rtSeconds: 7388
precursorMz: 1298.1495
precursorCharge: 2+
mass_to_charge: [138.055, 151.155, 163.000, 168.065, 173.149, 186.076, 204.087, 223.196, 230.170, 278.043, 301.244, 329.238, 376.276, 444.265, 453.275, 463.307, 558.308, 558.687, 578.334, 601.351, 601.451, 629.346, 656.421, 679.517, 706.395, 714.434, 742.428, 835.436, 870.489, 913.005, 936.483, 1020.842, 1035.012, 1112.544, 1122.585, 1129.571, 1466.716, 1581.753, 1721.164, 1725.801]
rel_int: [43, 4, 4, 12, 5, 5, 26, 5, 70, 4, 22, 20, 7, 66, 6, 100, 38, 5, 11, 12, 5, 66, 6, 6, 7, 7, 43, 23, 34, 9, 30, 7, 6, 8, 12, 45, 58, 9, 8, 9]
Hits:
1) (+229.16)-VDNALQSGN(+0.98)SQESVTEQDSK(+229.16) (90%)
Modifications: a TMT 6/10/11-plex tag on the N-terminus, deamidation on N9 and a TMT 6/10/11-plex tag on K20 | Elemental formula: C100[13C]8H177N27[15N]2O44 | Precursor error: +5.1 ppm | Intensity explained: 81% | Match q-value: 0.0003
Explained peaks: y2 at 463.307, intact tag at 230.170, b4 at 629.346, b2 at 444.265, y11 at 1466.716, b9 at 1129.571, b5 at 742.428, b3 at 558.308, b6 at 870.489, y6 at 936.483, y5 at 835.436, a1 at 301.244, b1 at 329.238, y8 at 1122.585, a4 at 601.351, y3 at 578.334, y12 at 1581.753, y14 at 1725.801, b9-NH3 at 1112.544, a5 at 714.434, y4 at 706.395, y1 at 376.276

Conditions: The sample was prepared from Homo sapiens. Experimental condition: material: lung tissue; clinical group: never-smoker lung adenocarcinoma without EGFR or ALK alteration; extract: tryptic peptides, high-pH reversed-phase fraction, global proteome; fraction: 12. The peptides come from proteins digested with trypsin. The measurements used Q Exactive as the mass spectrometer and HCD for fragmentation.